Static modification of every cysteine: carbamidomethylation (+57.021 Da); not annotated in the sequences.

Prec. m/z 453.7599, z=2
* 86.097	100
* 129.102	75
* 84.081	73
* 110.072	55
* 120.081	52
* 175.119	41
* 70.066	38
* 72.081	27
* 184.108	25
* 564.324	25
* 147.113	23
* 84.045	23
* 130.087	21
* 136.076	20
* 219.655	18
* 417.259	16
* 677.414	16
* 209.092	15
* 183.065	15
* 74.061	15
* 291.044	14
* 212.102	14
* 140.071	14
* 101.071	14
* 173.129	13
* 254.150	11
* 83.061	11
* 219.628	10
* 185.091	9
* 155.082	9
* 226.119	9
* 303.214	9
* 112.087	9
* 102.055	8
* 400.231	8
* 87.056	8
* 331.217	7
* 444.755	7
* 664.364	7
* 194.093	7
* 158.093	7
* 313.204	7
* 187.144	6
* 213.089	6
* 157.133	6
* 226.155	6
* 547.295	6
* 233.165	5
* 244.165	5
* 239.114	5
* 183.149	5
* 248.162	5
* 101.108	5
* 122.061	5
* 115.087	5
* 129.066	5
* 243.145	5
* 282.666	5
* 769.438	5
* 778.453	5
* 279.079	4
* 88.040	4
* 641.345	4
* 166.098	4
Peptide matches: {"QTLFNKR": "99%"}
Modifications: none
Formula: C40H67N13O11
Cleavages seen: 6 of 6
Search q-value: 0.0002
Precursor neutral mass: 905.505 Da
Order taken from the database: none
Fragment ions:
* 86.097	100 <imm. L/I>
* 129.102	75 <n/a>
* 84.081	73 <imm. K-NH3>
* 110.072	55 <n/a>
* 120.081	52 <imm. F>
* 175.119	41 <y1>
* 70.066	38 <n/a>
* 72.081	27 <n/a>
* 184.108	25 <n/a>
* 564.324	25 <y4>
* 147.113	23 <n/a>
* 84.045	23 <imm. Q-NH3>
* 130.087	21 <n/a>
* 136.076	20 <n/a>
* 219.655	18 <n/a>
* 417.259	16 <y3>
* 677.414	16 <y5>
* 209.092	15 <n/a>
* 183.065	15 <n/a>
* 74.061	15 <imm. T>
* 291.044	14 <n/a>
* 212.102	14 <b2-H2O>
* 140.071	14 <n/a>
* 101.071	14 <a1>
* 173.129	13 <n/a>
* 254.150	11 <n/a>
* 83.061	11 <n/a>
* 219.628	10 <n/a>
* 185.091	9 <n/a>
* 155.082	9 <n/a>
* 226.119	9 <n/a>
* 303.214	9 <y2>
* 112.087	9 <imm. R-NH3>
* 102.055	8 <n/a>
* 400.231	8 <y3-NH3>
* 87.056	8 <imm. N>
* 331.217	7 <n/a>
* 444.755	7 <p-H2O++>
* 664.364	7 <n/a>
* 194.093	7 <n/a>
* 158.093	7 <y1-NH3>
* 313.204	7 <n/a>
* 187.144	6 <n/a>
* 213.089	6 <b2-NH3>
* 157.133	6 <n/a>
* 226.155	6 <n/a>
* 547.295	6 <y4-NH3>
* 233.165	5 <n/a>
* 244.165	5 <n/a>
* 239.114	5 <n/a>
* 183.149	5 <n/a>
* 248.162	5 <n/a>
* 101.108	5 <imm. K>
* 122.061	5 <n/a>
* 115.087	5 <n/a>
* 129.066	5 <n/a>
* 243.145	5 <n/a>
* 282.666	5 <y4++>
* 769.438	5 <n/a>
* 778.453	5 <y6>
* 279.079	4 <n/a>
* 88.040	4 <n/a>
* 641.345	4 <n/a>
* 166.098	4 <n/a>

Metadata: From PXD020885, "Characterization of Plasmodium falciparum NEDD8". Biological source: Saccharomyces cerevisiae. Sample conditions: strain: BY4741; material: anti-HA immunoprecipitate of cell lysate; genotype: rub1 deletion expressing HA-tagged P. falciparum NEDD8; treatment: anti-HA immunoprecipitation; medium: YPD; extract: in-gel tryptic digest. Digestion of the proteins employed trypsin. Acquisition details: instrument Q Exactive HF, fragmentation HCD.